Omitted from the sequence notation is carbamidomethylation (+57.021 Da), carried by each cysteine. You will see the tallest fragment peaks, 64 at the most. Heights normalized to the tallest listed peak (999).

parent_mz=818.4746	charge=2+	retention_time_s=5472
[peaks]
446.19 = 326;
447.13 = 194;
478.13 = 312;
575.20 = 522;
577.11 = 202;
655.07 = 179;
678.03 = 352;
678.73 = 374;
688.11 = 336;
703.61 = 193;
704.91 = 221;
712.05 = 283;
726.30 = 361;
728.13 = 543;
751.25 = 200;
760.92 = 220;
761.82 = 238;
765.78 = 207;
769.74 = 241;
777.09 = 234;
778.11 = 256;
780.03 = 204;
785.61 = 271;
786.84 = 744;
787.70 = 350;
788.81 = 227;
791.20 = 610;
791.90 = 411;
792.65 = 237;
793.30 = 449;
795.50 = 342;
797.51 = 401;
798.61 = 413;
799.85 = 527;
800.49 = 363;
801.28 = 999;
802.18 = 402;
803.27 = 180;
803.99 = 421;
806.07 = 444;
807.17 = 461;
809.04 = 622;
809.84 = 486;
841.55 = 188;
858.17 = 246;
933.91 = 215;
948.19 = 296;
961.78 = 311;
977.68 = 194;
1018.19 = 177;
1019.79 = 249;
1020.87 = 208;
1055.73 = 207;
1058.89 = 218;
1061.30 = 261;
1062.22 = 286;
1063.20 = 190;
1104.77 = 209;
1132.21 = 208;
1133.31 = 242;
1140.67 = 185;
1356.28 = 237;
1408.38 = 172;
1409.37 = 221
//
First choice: VQYLALM[Oxidation]LLETVVK (90%)
Mods: oxidation on M7; Formula: C76H130N16O21S; Calculated mass: 1634.9317 Da; Error: +1.8 ppm
Peak identities: {"446.19": "y4", "575.20": "y5 or b5", "688.11": "b6 or y6", "704.91": "y12++", "801.28": "y7", "802.18": "y7 M+1", "809.04": "prec-H2O++", "948.19": "y8 or b8", "1061.30": "y9 or b9"}

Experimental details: Digestion was done with trypsin. Precursors were fragmented using CID. Expect fragment mass errors of up to 0.5 m/z.